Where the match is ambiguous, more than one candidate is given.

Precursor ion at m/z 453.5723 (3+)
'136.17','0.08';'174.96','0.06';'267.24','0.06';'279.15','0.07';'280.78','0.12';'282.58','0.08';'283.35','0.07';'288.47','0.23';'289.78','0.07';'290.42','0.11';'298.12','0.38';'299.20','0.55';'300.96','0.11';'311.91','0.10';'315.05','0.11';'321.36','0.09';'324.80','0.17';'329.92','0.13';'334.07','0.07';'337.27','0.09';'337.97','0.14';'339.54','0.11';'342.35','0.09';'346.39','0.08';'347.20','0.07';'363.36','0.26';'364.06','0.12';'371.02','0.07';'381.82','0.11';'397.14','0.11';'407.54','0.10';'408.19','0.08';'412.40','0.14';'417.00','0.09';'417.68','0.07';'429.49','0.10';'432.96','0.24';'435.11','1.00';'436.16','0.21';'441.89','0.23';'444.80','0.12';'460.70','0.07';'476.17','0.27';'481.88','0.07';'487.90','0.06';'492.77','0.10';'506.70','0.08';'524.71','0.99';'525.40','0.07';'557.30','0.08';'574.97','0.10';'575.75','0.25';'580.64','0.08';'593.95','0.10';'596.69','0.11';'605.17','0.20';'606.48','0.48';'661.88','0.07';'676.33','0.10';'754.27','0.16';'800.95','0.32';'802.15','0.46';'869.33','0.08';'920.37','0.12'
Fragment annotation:
476.17: y4
605.17: y5 +E
676.33: y6 +A
412.40: y7^2 +F
920.37: y8 +P
460.70: y8^2
524.71: y9^2 +K
606.48: y10^2 +Y
342.35: b5^2
754.27: b6 +A
506.70: b8^2 +EE
136.17: Y immonium
Candidates:
1. FYKPFAEELSK: almost certain, 99%
Modifications: none | Formula: C66H95N13O18 | Theoretical neutral mass: 1357.6918 Da | Mass error: +2.4 ppm | Share of listed intensity explained: 26% | Bonds covered: 8 of 10 | Protein: DNA topoisomerase 1 (topA, A0A2T5IKX9) | Residues: 548-558 | Taxon: Trichococcus patagoniensis | Order not shown by the fragments: L9-K11

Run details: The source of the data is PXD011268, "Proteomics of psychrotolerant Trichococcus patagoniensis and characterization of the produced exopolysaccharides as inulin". Species: Trichococcus patagoniensis. The study examines cold adaptation in the psychrotolerant bacterium Trichococcus patagoniensis, which grows best at 30 °C but can grow below 0 °C and produces exopolysaccharide in the cold. Proteomes of cells grown at 0 °C and 30 °C were compared in quadruplicate cultures. Each sample was split into 4 gel slices, and the exopolysaccharide was characterised. Digestion enzyme: trypsin. The instrument in this experiment was LTQ Orbitrap; ions were fragmented by CID. Expect fragment mass errors of up to 0.5 m/z.